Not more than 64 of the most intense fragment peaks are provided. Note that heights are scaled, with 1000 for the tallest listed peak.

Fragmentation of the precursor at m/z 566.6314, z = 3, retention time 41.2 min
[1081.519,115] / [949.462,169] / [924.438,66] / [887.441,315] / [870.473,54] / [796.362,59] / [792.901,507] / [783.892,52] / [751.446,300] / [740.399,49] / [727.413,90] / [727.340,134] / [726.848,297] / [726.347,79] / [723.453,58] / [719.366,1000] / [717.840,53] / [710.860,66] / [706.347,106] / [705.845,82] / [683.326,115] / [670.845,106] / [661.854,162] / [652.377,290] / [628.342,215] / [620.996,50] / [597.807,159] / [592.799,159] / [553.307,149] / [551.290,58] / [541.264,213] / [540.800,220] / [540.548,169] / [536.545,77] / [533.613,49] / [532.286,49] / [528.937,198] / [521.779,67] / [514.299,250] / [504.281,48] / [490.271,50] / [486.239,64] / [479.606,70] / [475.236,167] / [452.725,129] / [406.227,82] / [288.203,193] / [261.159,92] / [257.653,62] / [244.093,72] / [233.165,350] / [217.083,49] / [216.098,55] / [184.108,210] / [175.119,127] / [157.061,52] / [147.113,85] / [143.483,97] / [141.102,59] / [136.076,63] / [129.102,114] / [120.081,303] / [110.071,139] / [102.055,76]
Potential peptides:
1. LFDKIH[Carbamidomethyl]C[Carbamidomethyl]VNPEIR | very likely
Chemical formula: C75H120N22O21S
Calculated mass: 1696.8719 Da
Cleavages seen: 11 of 12
Source protein: Chromosome condensation protein dpy-27 (dpy-27, P48996)
Location: 702-714
Taxon: Caenorhabditis elegans
Annotation: 102.055 -> imm E; 110.071 -> imm H; 120.081 -> imm F; 175.119 -> y1; 233.165 -> a2; 257.653 -> y4^2; 261.159 -> b2; 288.203 -> y2; 406.227 -> b6^2; 486.239 -> b7^2; 504.281 -> b4; 514.299 -> y4; 528.937 -> y12^3; 541.264 -> y8^2; 551.290 -> internal DKIH[Carbamidomethyl]; 592.799 -> b9^2; 597.807 -> y9^2; 628.342 -> y5; 661.854 -> y10^2; 705.845 -> b11^2; 706.347 -> b11^2+i; 710.860 -> y11-17^2; 719.366 -> y11^2; 727.413 -> y6; 783.892 -> y12-18^2; 792.901 -> y12^2; 887.441 -> y7; 1081.519 -> y8

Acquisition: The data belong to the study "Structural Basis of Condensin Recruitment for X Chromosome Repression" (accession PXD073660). The sample material stems from Caenorhabditis elegans. Sample details: treatment: BS3 cross-linking; dose: 0.5 mM BS3; extract: in-gel trypsin digest of cross-linked bands. Digested with trypsin. Run on Orbitrap Ascend.